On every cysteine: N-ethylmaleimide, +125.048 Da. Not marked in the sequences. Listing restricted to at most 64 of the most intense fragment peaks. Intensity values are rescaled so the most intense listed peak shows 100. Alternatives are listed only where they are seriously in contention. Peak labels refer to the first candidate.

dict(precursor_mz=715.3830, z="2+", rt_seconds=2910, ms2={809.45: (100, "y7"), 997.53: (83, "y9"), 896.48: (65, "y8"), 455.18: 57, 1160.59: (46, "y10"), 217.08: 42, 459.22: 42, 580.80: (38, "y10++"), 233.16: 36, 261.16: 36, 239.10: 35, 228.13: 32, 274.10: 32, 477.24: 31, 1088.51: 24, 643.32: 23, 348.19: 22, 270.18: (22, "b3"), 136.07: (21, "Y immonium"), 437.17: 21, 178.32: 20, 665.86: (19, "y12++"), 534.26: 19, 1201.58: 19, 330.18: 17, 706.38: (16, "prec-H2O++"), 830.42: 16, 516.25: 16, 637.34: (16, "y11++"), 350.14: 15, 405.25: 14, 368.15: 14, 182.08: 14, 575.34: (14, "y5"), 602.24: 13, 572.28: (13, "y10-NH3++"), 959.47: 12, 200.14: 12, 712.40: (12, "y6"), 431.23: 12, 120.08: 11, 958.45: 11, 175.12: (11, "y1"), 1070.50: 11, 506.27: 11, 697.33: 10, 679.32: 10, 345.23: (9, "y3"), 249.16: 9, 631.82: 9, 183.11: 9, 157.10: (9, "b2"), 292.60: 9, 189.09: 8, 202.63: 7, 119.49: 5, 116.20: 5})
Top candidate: VGLYTSPHMVAVR, 99%
Molecular formula: C64H104N18O17S
Calculated monoisotopic mass: 1428.7548 Da
Bonds covered: 10 of 12
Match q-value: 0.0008
Precursor neutral mass: 1428.751 Da
Order taken from the database: M9-V10, A11-V12

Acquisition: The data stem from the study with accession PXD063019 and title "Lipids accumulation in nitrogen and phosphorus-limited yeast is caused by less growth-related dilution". Species listed for the study: Yarrowia lipolytica and Rhodotorula toruloides. Conditions of this sample: strain: IFO0880; material: cells; method: label-free data-dependent acquisition, Orbitrap Fusion Lumos. Digest: trypsin. The method of fragmentation was HCD.